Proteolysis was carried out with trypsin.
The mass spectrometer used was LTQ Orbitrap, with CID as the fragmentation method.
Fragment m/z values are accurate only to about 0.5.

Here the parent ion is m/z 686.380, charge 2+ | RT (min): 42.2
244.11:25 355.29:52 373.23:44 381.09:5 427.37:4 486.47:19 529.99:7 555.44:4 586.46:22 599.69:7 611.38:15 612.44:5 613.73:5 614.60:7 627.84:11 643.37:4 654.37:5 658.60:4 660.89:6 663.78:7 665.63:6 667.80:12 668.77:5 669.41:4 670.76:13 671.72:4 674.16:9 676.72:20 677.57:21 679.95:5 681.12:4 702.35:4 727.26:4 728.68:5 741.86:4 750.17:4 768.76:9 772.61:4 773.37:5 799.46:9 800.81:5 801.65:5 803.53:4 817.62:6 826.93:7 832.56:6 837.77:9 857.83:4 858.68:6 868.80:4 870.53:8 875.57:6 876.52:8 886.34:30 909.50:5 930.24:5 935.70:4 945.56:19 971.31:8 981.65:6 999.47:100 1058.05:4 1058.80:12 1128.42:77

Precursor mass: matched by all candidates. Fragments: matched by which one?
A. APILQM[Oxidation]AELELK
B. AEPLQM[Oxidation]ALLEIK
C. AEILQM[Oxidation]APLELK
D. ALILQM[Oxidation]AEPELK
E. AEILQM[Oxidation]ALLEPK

AEILQM[Oxidation]ALLEPK, option E.

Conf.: 99%
Annotated peaks:
999.47 → b9
1128.42 → b10
355.29 → y3-H2O
373.23 → y3
886.34 → b8
244.11 → y2
586.46 → y10^2+
677.57 → precursor-H2O^2+
945.56 → y8
486.47 → y4
1058.80 → y9
799.46 → y7-H2O
529.99 → y9^2+
981.65 → b9-H2O
773.37 → b7
702.35 → b6
555.44 → b5
427.37 → b4